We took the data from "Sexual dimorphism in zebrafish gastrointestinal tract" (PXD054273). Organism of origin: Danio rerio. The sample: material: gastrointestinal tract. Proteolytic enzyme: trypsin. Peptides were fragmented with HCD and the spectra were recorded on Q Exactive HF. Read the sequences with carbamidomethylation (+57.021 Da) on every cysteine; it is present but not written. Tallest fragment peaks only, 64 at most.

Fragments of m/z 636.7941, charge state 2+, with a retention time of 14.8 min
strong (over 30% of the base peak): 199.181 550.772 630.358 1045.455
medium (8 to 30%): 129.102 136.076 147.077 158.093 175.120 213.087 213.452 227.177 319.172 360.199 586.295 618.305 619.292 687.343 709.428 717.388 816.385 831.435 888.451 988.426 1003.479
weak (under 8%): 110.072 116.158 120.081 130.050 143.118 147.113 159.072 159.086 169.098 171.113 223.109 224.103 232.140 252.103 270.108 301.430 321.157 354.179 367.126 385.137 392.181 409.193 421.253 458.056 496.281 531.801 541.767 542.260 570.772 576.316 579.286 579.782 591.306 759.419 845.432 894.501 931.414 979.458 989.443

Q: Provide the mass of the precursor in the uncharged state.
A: A neutral mass of 1271.574 Da follows from (m/z − 1.00728) × 2.

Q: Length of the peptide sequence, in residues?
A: It contains 13 residues.

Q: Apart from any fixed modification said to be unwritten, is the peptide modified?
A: Yes, list deamidation on N1.

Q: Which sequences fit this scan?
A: N(+0.98)GPDGNSPTLSGR
How sure: secure, 98%

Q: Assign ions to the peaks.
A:
175.120 y(1)
232.140 y(2)
319.172 y(3)
630.358 y(6)
717.388 y(7)
831.435 y(8)
888.451 y(9)
1003.479 y(10)
550.772 y(11)++
579.286 y(12)++
270.108 b(3)
385.137 b(4)
158.093 y(1)-NH3
541.767 y(11)-H2O++
542.260 y(11)-NH3++
570.772 y(12)-NH3++
252.103 b(3)-H2O
367.126 b(4)-H2O
579.782 y(12)++ iso1

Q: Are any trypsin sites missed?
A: Zero missed sites.